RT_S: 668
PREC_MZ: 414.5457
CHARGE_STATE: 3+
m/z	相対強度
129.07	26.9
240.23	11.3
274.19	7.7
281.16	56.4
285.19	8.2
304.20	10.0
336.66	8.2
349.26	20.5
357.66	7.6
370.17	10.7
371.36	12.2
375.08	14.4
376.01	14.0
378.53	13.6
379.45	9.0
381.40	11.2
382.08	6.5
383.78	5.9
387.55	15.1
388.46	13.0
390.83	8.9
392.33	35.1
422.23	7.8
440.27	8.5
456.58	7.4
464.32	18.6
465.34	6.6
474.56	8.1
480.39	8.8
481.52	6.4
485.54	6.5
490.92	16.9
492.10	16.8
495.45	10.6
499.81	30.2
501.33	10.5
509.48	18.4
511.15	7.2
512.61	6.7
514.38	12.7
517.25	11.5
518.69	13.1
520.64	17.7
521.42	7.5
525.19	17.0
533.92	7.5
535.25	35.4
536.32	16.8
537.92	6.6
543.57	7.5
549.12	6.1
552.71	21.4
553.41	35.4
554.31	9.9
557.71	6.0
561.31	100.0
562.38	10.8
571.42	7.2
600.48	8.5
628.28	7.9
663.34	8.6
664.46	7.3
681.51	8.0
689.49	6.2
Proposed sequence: HSNTLKPDSSR (99%)
Theoretical neutral mass: 1240.6160 Da; Mass error: -0.6 ppm; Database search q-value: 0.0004; Residues whose order the peaks leave open: H1-S2, N3-T4, S10-R11
Peak labels:
y3	349.26
y4	464.32
y5	561.31
y5^2+	281.16
y6	689.49
y9^2+	509.48
b4	440.27
b6	681.51
b9^2+	490.92
b4-H2O	422.23
y4 M+1	465.34
y5 M+1	562.38

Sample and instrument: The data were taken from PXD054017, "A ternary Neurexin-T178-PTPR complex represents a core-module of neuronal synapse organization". Species listed for the study: Mus musculus and Rattus norvegicus. Recorded for this sample: material: brain membrane fraction; treatment: affinity purification with anti-NRX1-3; method: Orbitrap Elite, CID top10. Peptides were generated by digestion with trypsin. Fragment masses are of low resolution, good to about 0.5 m/z.